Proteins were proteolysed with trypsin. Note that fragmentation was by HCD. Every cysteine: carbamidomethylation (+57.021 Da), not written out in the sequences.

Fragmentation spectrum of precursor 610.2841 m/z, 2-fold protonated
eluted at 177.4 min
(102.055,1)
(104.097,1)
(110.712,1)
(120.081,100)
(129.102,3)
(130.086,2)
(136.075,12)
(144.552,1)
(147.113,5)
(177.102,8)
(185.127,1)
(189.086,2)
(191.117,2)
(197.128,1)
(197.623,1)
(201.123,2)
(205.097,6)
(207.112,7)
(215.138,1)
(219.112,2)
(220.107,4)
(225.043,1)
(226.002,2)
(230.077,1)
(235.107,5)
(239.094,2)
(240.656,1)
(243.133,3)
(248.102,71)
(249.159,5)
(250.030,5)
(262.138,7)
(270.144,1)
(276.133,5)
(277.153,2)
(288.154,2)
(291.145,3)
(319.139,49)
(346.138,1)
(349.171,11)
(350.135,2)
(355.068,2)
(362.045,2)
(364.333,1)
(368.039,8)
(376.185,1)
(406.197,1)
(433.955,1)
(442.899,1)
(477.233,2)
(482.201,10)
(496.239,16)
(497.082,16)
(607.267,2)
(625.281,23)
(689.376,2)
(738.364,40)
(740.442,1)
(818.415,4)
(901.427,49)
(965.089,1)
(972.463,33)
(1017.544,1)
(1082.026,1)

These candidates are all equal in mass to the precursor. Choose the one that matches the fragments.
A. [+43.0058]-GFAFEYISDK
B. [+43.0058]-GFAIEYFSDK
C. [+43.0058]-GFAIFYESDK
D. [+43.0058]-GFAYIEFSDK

D: [+43.0058]-GFAYIEFSDK.

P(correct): 99%
Assignments: imm(F) 120.08, b2 248.10, y7 901.43, b3 319.14, y6 738.36, y8 972.46, y5 625.28, y4 496.24, imm(Y) 136.08, y3 349.17, b4 482.20, y2 262.14, internal AY-CO 207.11, internal AY 235.11, internal YI-CO 249.16, y1 147.11, a2 220.11, internal IE 243.13, y1-H2O 129.10, a3 291.15, internal FA-CO 191.12, internal YI 277.15, y5-H2O 607.27, internal FA 219.11, internal AYIE 477.23, y1-NH3 130.09, internal FSD 350.14, internal YIE 406.20, imm(E) 102.06, internal IE-CO 215.14